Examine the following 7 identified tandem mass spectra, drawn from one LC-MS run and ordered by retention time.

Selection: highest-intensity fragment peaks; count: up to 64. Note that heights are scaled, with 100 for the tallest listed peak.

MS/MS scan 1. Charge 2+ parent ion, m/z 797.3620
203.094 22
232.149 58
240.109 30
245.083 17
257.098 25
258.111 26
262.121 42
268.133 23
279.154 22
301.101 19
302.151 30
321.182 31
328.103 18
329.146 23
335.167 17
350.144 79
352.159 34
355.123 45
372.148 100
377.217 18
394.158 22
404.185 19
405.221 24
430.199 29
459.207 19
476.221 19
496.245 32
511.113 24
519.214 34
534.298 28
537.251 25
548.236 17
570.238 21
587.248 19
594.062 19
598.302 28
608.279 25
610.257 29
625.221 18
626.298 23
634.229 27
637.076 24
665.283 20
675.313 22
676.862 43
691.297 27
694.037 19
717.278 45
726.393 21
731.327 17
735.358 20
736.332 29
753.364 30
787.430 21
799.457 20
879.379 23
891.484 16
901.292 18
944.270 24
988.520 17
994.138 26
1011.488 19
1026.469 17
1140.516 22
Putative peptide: SAHGTNPASAYMAGMK
Posterior probability: 0.90
Elemental formula: C66H104N20O22S2 | Calculated monoisotopic mass: 1592.7075 Da | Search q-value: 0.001 | Neutral mass: 1592.709 Da
Fragment matches:
203.094 22 ?
232.149 58 ?
240.109 30 ?
245.083 17 ?
257.098 25 ?
258.111 26 ?
262.121 42 ?
268.133 23 ?
279.154 22 ?
301.101 19 ?
302.151 30 ?
321.182 31 ?
328.103 18 ?
329.146 23 ?
335.167 17 ?
350.144 79 ?
352.159 34 ?
355.123 45 ?
372.148 100 ?
377.217 18 ?
394.158 22 ?
404.185 19 ?
405.221 24 ?
430.199 29 ?
459.207 19 ?
476.221 19 ?
496.245 32 ?
511.113 24 ?
519.214 34 ?
534.298 28 ?
537.251 25 y5
548.236 17 ?
570.238 21 ?
587.248 19 ?
594.062 19 ?
598.302 28 ?
608.279 25 ?
610.257 29 ?
625.221 18 ?
626.298 23 ?
634.229 27 ?
637.076 24 ?
665.283 20 ?
675.313 22 ?
676.862 43 ?
691.297 27 ?
694.037 19 ?
717.278 45 ?
726.393 21 ?
731.327 17 ?
735.358 20 ?
736.332 29 b8
753.364 30 ?
787.430 21 ?
799.457 20 ?
879.379 23 ?
891.484 16 ?
901.292 18 ?
944.270 24 ?
988.520 17 ?
994.138 26 ?
1011.488 19 ?
1026.469 17 y10
1140.516 22 y11

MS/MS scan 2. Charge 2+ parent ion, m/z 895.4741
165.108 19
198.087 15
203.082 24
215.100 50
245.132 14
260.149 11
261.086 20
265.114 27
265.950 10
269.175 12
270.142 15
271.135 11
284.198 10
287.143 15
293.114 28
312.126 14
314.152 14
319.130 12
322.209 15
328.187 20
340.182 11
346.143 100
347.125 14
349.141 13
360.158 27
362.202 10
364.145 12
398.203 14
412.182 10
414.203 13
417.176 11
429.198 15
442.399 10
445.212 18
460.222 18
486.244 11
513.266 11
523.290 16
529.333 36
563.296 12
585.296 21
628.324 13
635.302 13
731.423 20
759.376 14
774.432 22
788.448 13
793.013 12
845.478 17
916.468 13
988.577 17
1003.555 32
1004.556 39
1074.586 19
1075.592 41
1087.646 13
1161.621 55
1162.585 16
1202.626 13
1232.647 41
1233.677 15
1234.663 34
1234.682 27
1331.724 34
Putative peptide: VDMLVASAGTGGTITGIAR
Posterior probability: 0.99
Elemental formula: C75H132N22O26S | Calculated monoisotopic mass: 1788.9404 Da | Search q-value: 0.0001 | From protein: Cystathionine beta-synthase (Cbs, P32232) | Organism: Rattus norvegicus | Neutral mass: 1788.934 Da
Fragment matches:
165.108 19 ?
198.087 15 ?
203.082 24 ?
215.100 50 b2
245.132 14 ?
260.149 11 ?
261.086 20 ?
265.114 27 ?
265.950 10 ?
269.175 12 ?
270.142 15 ?
271.135 11 ?
284.198 10 int. LVA
287.143 15 ?
293.114 28 ?
312.126 14 ?
314.152 14 ?
319.130 12 ?
322.209 15 ?
328.187 20 ?
340.182 11 ?
346.143 100 b3
347.125 14 ?
349.141 13 ?
360.158 27 int. DML
362.202 10 ?
364.145 12 ?
398.203 14 ?
412.182 10 ?
414.203 13 ?
417.176 11 ?
429.198 15 ?
442.399 10 ?
445.212 18 ?
460.222 18 ?
486.244 11 ?
513.266 11 ?
523.290 16 ?
529.333 36 ?
563.296 12 ?
585.296 21 ?
628.324 13 ?
635.302 13 ?
731.423 20 ?
759.376 14 ?
774.432 22 ?
788.448 13 y8
793.013 12 ?
845.478 17 y9
916.468 13 ?
988.577 17 ?
1003.555 32 y11
1004.556 39 y11 13C
1074.586 19 y12
1075.592 41 ?
1087.646 13 ?
1161.621 55 y13
1162.585 16 ?
1202.626 13 ?
1232.647 41 y14
1233.677 15 ?
1234.663 34 ?
1234.682 27 ?
1331.724 34 y15

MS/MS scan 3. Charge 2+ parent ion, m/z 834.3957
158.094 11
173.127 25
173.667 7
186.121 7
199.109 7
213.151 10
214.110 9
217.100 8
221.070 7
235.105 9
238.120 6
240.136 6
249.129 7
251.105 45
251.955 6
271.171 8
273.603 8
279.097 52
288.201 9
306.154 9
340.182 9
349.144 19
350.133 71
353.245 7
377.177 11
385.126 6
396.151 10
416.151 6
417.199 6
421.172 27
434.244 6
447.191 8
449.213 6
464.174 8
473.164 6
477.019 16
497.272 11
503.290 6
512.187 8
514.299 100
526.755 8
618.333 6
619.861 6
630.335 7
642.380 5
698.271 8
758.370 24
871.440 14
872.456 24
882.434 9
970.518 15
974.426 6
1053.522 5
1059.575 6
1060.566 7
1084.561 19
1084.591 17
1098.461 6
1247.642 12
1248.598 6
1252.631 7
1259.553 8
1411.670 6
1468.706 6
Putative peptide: DYAAYNVLEDPELR
Posterior probability: 0.99
Elemental formula: C74H110N18O26 | Calculated monoisotopic mass: 1666.7839 Da | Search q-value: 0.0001 | From protein: Glutaredoxin-related protein 5, mitochondrial (Glrx5, D4ADD7) | Organism: Rattus norvegicus | Neutral mass: 1666.777 Da
Fragment matches:
158.094 11 y1-NH3
173.127 25 ?
173.667 7 ?
186.121 7 ?
199.109 7 ?
213.151 10 ?
214.110 9 ?
217.100 8 ?
221.070 7 ?
235.105 9 int. YA
238.120 6 ?
240.136 6 ?
249.129 7 ?
251.105 45 a2
251.955 6 ?
271.171 8 ?
273.603 8 ?
279.097 52 b2
288.201 9 y2
306.154 9 ?
340.182 9 ?
349.144 19 ?
350.133 71 b3
353.245 7 ?
377.177 11 ?
385.126 6 ?
396.151 10 ?
416.151 6 ?
417.199 6 ?
421.172 27 b4
434.244 6 ?
447.191 8 ?
449.213 6 ?
464.174 8 ?
473.164 6 ?
477.019 16 ?
497.272 11 y4-NH3
503.290 6 ?
512.187 8 ?
514.299 100 y4
526.755 8 ?
618.333 6 ?
619.861 6 ?
630.335 7 ?
642.380 5 ?
698.271 8 b6
758.370 24 y6
871.440 14 y7
872.456 24 ?
882.434 9 ?
970.518 15 y8
974.426 6 ?
1053.522 5 ?
1059.575 6 ?
1060.566 7 ?
1084.561 19 y9
1084.591 17 ?
1098.461 6 ?
1247.642 12 y10
1248.598 6 ?
1252.631 7 ?
1259.553 8 ?
1411.670 6 ?
1468.706 6 ?

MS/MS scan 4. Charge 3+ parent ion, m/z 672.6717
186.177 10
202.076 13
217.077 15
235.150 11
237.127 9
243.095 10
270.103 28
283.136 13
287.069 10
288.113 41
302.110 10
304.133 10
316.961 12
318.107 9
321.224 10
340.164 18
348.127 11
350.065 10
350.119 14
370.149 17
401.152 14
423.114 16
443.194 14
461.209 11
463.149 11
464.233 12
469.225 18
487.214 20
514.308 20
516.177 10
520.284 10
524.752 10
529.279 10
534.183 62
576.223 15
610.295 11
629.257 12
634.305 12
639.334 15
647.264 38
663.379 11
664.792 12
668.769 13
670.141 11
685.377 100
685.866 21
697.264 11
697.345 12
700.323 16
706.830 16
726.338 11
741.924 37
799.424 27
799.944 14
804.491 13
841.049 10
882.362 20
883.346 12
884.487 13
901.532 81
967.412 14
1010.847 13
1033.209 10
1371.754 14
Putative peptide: ADTMDLPEELPGVKPFTR
Posterior probability: 0.90
Elemental formula: C89H142N22O29S | Calculated monoisotopic mass: 2015.0034 Da | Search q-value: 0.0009 | From protein: Methylmalonyl-CoA mutase, mitochondrial (Mmut, D3ZKG1) | Organism: Rattus norvegicus | Neutral mass: 2014.993 Da
Fragment matches:
186.177 10 ?
202.076 13 ?
217.077 15 ?
235.150 11 ?
237.127 9 ?
243.095 10 ?
270.103 28 b3-H2O
283.136 13 ?
287.069 10 ?
288.113 41 b3
302.110 10 ?
304.133 10 ?
316.961 12 ?
318.107 9 ?
321.224 10 ?
340.164 18 ?
348.127 11 ?
350.065 10 ?
350.119 14 ?
370.149 17 ?
401.152 14 b4-H2O
423.114 16 ?
443.194 14 ?
461.209 11 ?
463.149 11 int. DTMD
464.233 12 ?
469.225 18 int. LPEE
487.214 20 ?
514.308 20 ?
516.177 10 b5-H2O
520.284 10 y4
524.752 10 ?
529.279 10 ?
534.183 62 b5
576.223 15 ?
610.295 11 ?
629.257 12 b6-H2O
634.305 12 ?
639.334 15 ?
647.264 38 b6
663.379 11 ?
664.792 12 ?
668.769 13 ?
670.141 11 ?
685.377 100 y12++
685.866 21 ?
697.264 11 ?
697.345 12 ?
700.323 16 ?
706.830 16 ?
726.338 11 ?
741.924 37 y13++
799.424 27 y14++
799.944 14 ?
804.491 13 ?
841.049 10 ?
882.362 20 ?
883.346 12 ?
884.487 13 y8-NH3
901.532 81 y8
967.412 14 ?
1010.847 13 ?
1033.209 10 ?
1371.754 14 ?

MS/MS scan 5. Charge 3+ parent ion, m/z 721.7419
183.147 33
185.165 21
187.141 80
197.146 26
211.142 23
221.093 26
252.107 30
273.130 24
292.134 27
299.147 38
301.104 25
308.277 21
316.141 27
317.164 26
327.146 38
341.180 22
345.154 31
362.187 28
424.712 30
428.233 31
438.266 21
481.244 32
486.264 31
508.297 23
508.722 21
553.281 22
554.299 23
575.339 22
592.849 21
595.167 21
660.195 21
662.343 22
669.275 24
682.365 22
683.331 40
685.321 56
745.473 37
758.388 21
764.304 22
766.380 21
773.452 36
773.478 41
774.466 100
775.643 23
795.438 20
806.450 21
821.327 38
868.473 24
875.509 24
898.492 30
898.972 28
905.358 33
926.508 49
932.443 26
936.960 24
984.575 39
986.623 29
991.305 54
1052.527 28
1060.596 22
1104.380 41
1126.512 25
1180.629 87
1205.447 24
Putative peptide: LPPGPTPLPIIGNTLQIYMK
Posterior probability: 0.90
Elemental formula: C102H167N23O26S | Calculated monoisotopic mass: 2162.2173 Da | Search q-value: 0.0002 | From protein: Cytochrome P450 2C11 (Cyp2c11, P08683) | Organism: Rattus norvegicus | Neutral mass: 2162.204 Da
Fragment matches:
183.147 33 a2
185.165 21 ?
187.141 80 ?
197.146 26 ?
211.142 23 b2
221.093 26 ?
252.107 30 ?
273.130 24 ?
292.134 27 ?
299.147 38 ?
301.104 25 ?
308.277 21 ?
316.141 27 ?
317.164 26 ?
327.146 38 ?
341.180 22 ?
345.154 31 ?
362.187 28 ?
424.712 30 ?
428.233 31 ?
438.266 21 ?
481.244 32 ?
486.264 31 ?
508.297 23 ?
508.722 21 ?
553.281 22 ?
554.299 23 y4
575.339 22 ?
592.849 21 ?
595.167 21 ?
660.195 21 ?
662.343 22 ?
669.275 24 ?
682.365 22 y5
683.331 40 ?
685.321 56 ?
745.473 37 ?
758.388 21 ?
764.304 22 ?
766.380 21 ?
773.452 36 b8
773.478 41 ?
774.466 100 ?
775.643 23 ?
795.438 20 y6
806.450 21 ?
821.327 38 ?
868.473 24 ?
875.509 24 ?
898.492 30 ?
898.972 28 ?
905.358 33 ?
926.508 49 ?
932.443 26 ?
936.960 24 ?
984.575 39 ?
986.623 29 ?
991.305 54 ?
1052.527 28 ?
1060.596 22 ?
1104.380 41 ?
1126.512 25 ?
1180.629 87 y10
1205.447 24 ?

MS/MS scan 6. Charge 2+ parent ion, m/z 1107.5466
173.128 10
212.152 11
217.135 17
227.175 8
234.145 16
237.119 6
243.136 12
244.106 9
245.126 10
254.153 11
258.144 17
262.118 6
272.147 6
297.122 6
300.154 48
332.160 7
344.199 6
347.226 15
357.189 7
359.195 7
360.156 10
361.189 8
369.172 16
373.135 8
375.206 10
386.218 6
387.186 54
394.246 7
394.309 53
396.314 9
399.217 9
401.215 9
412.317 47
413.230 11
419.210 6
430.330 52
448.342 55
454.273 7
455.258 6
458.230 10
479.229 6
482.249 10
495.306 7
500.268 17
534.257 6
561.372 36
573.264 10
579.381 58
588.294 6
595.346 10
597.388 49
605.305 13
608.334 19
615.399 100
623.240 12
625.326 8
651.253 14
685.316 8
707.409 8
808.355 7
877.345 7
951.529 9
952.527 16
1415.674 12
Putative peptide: TVGEILWGYEDPFVNFLSK
Posterior probability: 0.90
Elemental formula: C106H152N22O30 | Calculated monoisotopic mass: 2213.1045 Da | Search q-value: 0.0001 | Neutral mass: 2213.079 Da
Fragment matches:
173.128 10 a2
212.152 11 ?
217.135 17 ?
227.175 8 ?
234.145 16 y2
237.119 6 ?
243.136 12 ?
244.106 9 ?
245.126 10 ?
254.153 11 ?
258.144 17 b3
262.118 6 ?
272.147 6 ?
297.122 6 ?
300.154 48 ?
332.160 7 ?
344.199 6 ?
347.226 15 y3
357.189 7 ?
359.195 7 ?
360.156 10 ?
361.189 8 ?
369.172 16 b4-H2O
373.135 8 ?
375.206 10 ?
386.218 6 ?
387.186 54 b4
394.246 7 ?
394.309 53 ?
396.314 9 ?
399.217 9 ?
401.215 9 ?
412.317 47 ?
413.230 11 ?
419.210 6 ?
430.330 52 ?
448.342 55 ?
454.273 7 ?
455.258 6 ?
458.230 10 ?
479.229 6 ?
482.249 10 ?
495.306 7 ?
500.268 17 b5
534.257 6 ?
561.372 36 ?
573.264 10 ?
579.381 58 ?
588.294 6 ?
595.346 10 b6-H2O
597.388 49 ?
605.305 13 ?
608.334 19 y5
615.399 100 ?
623.240 12 ?
625.326 8 ?
651.253 14 ?
685.316 8 ?
707.409 8 y6
808.355 7 ?
877.345 7 ?
951.529 9 y8
952.527 16 ?
1415.674 12 y12

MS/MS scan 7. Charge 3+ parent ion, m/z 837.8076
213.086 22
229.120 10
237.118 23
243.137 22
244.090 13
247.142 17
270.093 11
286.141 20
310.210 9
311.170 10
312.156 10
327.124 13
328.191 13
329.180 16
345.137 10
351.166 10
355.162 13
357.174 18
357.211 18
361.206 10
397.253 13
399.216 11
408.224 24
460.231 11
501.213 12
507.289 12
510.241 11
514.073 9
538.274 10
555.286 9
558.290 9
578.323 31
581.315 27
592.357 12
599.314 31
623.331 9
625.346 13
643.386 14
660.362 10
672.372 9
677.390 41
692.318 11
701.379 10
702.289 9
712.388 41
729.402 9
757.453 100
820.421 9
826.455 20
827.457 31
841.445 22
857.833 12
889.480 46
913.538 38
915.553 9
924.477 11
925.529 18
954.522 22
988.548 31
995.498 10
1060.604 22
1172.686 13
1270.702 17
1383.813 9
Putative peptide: NKDQLLELIGDVIFGVPSVIVSR
Posterior probability: 0.90
Elemental formula: C114H191N29O34 | Calculated monoisotopic mass: 2510.4108 Da | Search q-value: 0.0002 | Neutral mass: 2510.401 Da
Fragment matches:
213.086 22 ?
229.120 10 ?
237.118 23 ?
243.137 22 ?
244.090 13 ?
247.142 17 ?
270.093 11 ?
286.141 20 ?
310.210 9 ?
311.170 10 ?
312.156 10 ?
327.124 13 ?
328.191 13 ?
329.180 16 ?
345.137 10 ?
351.166 10 ?
355.162 13 ?
357.174 18 int. DQL
357.211 18 ?
361.206 10 ?
397.253 13 ?
399.216 11 ?
408.224 24 ?
460.231 11 ?
501.213 12 ?
507.289 12 ?
510.241 11 ?
514.073 9 ?
538.274 10 ?
555.286 9 ?
558.290 9 ?
578.323 31 ?
581.315 27 b5-H2O
592.357 12 ?
599.314 31 b5
623.331 9 ?
625.346 13 ?
643.386 14 y6-NH3
660.362 10 ?
672.372 9 ?
677.390 41 ?
692.318 11 ?
701.379 10 ?
702.289 9 ?
712.388 41 b6
729.402 9 ?
757.453 100 y7
820.421 9 ?
826.455 20 ?
827.457 31 ?
841.445 22 b7
857.833 12 ?
889.480 46 ?
913.538 38 y9
915.553 9 ?
924.477 11 ?
925.529 18 ?
954.522 22 b8
988.548 31 ?
995.498 10 ?
1060.604 22 y10
1172.686 13 ?
1270.702 17 ?
1383.813 9 ?

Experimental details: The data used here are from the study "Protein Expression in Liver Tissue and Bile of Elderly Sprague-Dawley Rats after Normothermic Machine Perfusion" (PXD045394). Species of origin: Rattus norvegicus. Protease used: trypsin. For these measurements the instrument was impact II.